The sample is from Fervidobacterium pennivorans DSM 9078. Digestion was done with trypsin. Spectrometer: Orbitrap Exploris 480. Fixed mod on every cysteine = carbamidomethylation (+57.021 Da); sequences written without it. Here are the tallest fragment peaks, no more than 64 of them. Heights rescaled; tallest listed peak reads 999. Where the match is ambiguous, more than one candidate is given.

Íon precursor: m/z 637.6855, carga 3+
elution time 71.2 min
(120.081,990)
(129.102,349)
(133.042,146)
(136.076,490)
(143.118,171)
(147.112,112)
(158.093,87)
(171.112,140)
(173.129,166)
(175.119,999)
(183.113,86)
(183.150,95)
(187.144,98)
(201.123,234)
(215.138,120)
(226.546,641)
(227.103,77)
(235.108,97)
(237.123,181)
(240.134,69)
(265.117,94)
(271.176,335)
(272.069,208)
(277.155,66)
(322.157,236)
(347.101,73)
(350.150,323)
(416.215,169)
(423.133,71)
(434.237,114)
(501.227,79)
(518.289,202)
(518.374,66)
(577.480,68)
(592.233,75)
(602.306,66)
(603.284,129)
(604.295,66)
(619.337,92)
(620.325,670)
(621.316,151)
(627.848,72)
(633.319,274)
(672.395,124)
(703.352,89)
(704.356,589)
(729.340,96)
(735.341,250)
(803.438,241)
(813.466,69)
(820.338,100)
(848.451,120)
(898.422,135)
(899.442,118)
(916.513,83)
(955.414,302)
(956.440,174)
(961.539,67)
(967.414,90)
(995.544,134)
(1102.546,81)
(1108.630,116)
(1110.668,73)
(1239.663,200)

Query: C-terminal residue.
Arginine, written R.

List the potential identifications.
VTLEKTPPELVADITER
ID confidence: confident, 99%

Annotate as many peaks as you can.
175.119 -> y1, 518.289 -> y4, 633.319 -> y5, 704.356 -> y6, 803.438 -> y7, 916.513 -> y8, 1239.663 -> y11, 620.325 -> y11^2, 201.123 -> b2, 672.395 -> b6, 995.544 -> b9, 1108.630 -> b10, 158.093 -> y1-NH3, 183.113 -> b2-H2O, 173.129 -> a2

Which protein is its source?
Cell shape-determining protein MreB (mreB, H9U9P1), residues 264 to 280.

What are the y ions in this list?
y1, y4, y5, y6, y7, y8 and y11.

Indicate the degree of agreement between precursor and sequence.
Against the calculated m/z of 637.6860, the error is -0.7 ppm.